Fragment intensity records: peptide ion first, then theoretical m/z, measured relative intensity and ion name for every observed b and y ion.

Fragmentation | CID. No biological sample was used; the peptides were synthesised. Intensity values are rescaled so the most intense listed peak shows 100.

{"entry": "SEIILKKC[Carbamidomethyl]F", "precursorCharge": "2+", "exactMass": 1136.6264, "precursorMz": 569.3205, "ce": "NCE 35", "ions": [[972.555, 4, "b8"], [921.559, 15, "y7"], [812.524, 12, "b7"], [808.475, 43, "y6"], [695.391, 50, "y5"], [684.429, 1, "b6"], [582.307, 25, "y4"], [556.334, 9, "b5"], [525.804, 5, "y8(2+)"], [486.781, 36, "b8(2+)"], [461.283, 100, "y7(2+)"], [454.212, 17, "y3"], [443.250, 18, "b4"], [404.741, 8, "y6(2+)"], [348.199, 2, "y5(2+)"], [330.166, 35, "b3"], [326.117, 17, "y2"], [217.082, 30, "b2"], [166.086, 2, "y1"]]}

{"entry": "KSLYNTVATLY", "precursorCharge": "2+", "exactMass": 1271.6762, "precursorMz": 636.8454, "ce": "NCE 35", "ions": [[1091.609, 67, "b10"], [978.525, 100, "b9"], [877.478, 41, "b8"], [806.441, 52, "b7"], [707.372, 11, "b6"], [667.366, 4, "y6"], [606.325, 15, "b5"], [566.318, 7, "y5"], [546.308, 93, "b10(2+)"], [492.282, 19, "b4"], [489.766, 44, "b9(2+)"], [467.250, 30, "y4"], [396.213, 19, "y3"], [329.218, 7, "b3"], [295.165, 48, "y2"], [182.081, 7, "y1"]]}

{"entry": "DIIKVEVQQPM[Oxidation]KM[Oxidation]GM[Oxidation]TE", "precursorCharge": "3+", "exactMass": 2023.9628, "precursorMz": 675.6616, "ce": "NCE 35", "ions": [[1297.682, 1, "b11"], [1100.442, 2, "y9"], [1053.594, 40, "b9"], [972.383, 47, "y8"], [955.475, 17, "y16(2+)"], [939.462, 50, "b16(2+)"], [925.535, 29, "b8"], [898.933, 27, "y15(2+)"], [888.938, 100, "b15(2+)"], [875.331, 7, "y7"], [842.391, 61, "y14(2+)"], [815.421, 13, "b14(2+)"], [797.477, 23, "b7"], [786.910, 15, "b13(2+)"], [778.344, 5, "y13(2+)"], [728.295, 9, "y6"], [713.392, 12, "b12(2+)"], [698.408, 17, "b6"], [664.288, 66, "y11(2+)"], [614.754, 9, "y10(2+)"], [600.200, 11, "y5"], [575.827, 3, "b10(2+)"], [569.366, 10, "b5"], [550.725, 15, "y9(2+)"], [527.301, 47, "b9(2+)"], [486.695, 83, "y8(2+)"], [470.297, 4, "b4"], [463.271, 31, "b8(2+)"], [453.165, 3, "y4"], [438.169, 1, "y7(2+)"], [399.242, 9, "b7(2+)"], [396.144, 2, "y3"], [342.202, 9, "b3"], [249.108, 14, "y2"], [229.118, 15, "b2"]]}

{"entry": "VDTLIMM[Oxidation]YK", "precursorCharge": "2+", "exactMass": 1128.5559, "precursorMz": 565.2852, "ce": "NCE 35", "ions": [[983.458, 9, "b8"], [915.468, 43, "y7"], [820.394, 9, "b7"], [814.420, 26, "y6"], [701.336, 100, "y5"], [673.359, 13, "b6"], [588.252, 100, "y4"], [542.318, 52, "b5"], [458.238, 26, "y7(2+)"], [457.212, 22, "y3"], [429.234, 22, "b4"], [316.150, 17, "b3"], [310.176, 9, "y2"], [215.103, 17, "b2"]]}

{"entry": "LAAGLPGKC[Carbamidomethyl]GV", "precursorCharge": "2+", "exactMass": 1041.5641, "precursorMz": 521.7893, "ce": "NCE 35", "ions": [[868.471, 2, "b9"], [858.450, 6, "y9"], [787.413, 5, "y8"], [730.392, 2, "y7"], [708.440, 2, "b8"], [617.308, 100, "y6"], [463.233, 3, "y4"], [429.729, 5, "y9(2+)"], [426.271, 54, "b5"], [354.724, 4, "b8(2+)"], [335.138, 3, "y3"], [313.187, 9, "b4"], [309.157, 2, "y6(2+)"], [256.166, 2, "b3"], [185.128, 2, "b2"]]}

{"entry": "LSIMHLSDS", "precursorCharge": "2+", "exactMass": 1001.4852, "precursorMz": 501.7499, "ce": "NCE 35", "ions": [[897.450, 32, "b8"], [889.408, 37, "y8"], [802.376, 92, "y7"], [782.423, 37, "b7"], [695.391, 23, "b6"], [689.292, 45, "y6"], [582.307, 14, "b5"], [558.252, 25, "y5"], [449.229, 100, "b8(2+)"], [445.248, 11, "b4"], [421.193, 11, "y4"], [401.692, 29, "y7(2+)"], [391.715, 2, "b7(2+)"], [314.207, 6, "b3"], [308.109, 4, "y3"], [221.077, 16, "y2"], [201.123, 29, "b2"]]}